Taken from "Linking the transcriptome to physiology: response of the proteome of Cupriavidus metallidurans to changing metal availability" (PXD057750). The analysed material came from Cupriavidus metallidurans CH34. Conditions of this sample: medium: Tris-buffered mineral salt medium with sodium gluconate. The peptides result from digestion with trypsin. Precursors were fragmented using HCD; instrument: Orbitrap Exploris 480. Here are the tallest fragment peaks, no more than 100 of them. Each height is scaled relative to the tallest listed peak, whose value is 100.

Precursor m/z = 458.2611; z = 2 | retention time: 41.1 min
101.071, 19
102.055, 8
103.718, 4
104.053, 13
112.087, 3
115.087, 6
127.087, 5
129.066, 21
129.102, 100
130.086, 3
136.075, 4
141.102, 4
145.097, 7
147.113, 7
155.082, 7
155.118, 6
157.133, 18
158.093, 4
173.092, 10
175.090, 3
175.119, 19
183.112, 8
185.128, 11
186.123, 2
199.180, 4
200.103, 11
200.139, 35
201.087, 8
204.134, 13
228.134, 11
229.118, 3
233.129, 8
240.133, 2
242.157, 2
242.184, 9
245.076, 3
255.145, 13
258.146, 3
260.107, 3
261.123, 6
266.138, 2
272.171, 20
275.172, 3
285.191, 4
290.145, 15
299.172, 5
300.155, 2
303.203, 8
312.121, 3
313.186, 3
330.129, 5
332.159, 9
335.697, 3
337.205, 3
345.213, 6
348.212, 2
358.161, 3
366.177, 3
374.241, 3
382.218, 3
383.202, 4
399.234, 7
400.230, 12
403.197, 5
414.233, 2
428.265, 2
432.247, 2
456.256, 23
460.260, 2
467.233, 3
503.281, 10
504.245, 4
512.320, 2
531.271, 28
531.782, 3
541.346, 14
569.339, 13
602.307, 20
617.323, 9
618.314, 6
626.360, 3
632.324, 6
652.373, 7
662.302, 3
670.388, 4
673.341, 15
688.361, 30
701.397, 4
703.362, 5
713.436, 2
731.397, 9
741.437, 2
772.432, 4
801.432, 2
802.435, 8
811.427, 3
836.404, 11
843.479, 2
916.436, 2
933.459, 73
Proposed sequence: LALDEVQK [fairly confident]
PTMs: none
Calculated monoisotopic mass: 914.5073 Da
Explained intensity: 23%
Bonds covered: 7 of 7
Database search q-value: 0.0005
From protein: Ribonuclease 3 (rnc, Q1LKN1)
Residues: 215-222
Organism: Cupriavidus metallidurans
Explained peaks:
- 101.071: imm(Q)
- 102.055: imm(E)
- 129.102: y1-18
- 130.086: y1-17
- 147.113: y1
- 157.133: a2
- 185.128: b2
- 258.146: y2-17
- 275.172: y2
- 374.241: y3
- 503.281: y4
- 618.314: y5
- 731.397: y6
- 802.435: y7
Another precursor seems to contribute: AGALKPYAAMQPR, 3+, precursor 458.58. Ions: b2 129.066, y1 175.119, b3 200.103, y2 272.171, b4 313.186, y3 400.230, y4 531.271, y5 602.307, b7 701.397, b9 843.479, y8 933.459